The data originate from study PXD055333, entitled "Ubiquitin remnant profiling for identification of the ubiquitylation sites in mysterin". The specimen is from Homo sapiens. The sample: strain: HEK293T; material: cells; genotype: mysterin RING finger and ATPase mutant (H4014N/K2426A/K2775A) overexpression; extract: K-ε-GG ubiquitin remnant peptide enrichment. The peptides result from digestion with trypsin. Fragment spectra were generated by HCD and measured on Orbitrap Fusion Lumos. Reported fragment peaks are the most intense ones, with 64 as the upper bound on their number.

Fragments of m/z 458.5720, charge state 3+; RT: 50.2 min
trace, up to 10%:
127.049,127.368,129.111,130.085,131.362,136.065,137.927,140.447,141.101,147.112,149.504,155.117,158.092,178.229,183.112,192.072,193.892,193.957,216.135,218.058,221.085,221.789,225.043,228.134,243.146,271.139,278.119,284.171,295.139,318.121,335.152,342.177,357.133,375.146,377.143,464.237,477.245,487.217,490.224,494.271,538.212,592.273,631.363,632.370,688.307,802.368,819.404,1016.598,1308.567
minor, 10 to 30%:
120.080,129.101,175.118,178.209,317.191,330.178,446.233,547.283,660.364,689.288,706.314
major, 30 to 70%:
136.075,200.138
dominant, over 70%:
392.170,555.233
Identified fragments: y(1)-NH3 (158.092) | y(1) (175.118) | a(2) (200.138) | b(2) (228.134) | y(3) (317.191) | y(4) (446.233) | y(5) (547.283) | y(6) (660.364)
First choice: NIDEK(+114.04)LTEAAR, probability 0.99
Mods: a diglycine remnant of ubiquitin on K5
Elemental formula: C56H96N18O22
Error: -0.4 ppm
Backbone bonds with an ion: 6 of 10
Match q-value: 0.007
Protein: Histone PARylation factor 1 (HPF1, Q9NWY4)
Measured neutral mass: 1372.694 Da
Order not fixed by the main ion series: N1-I2, D3-K5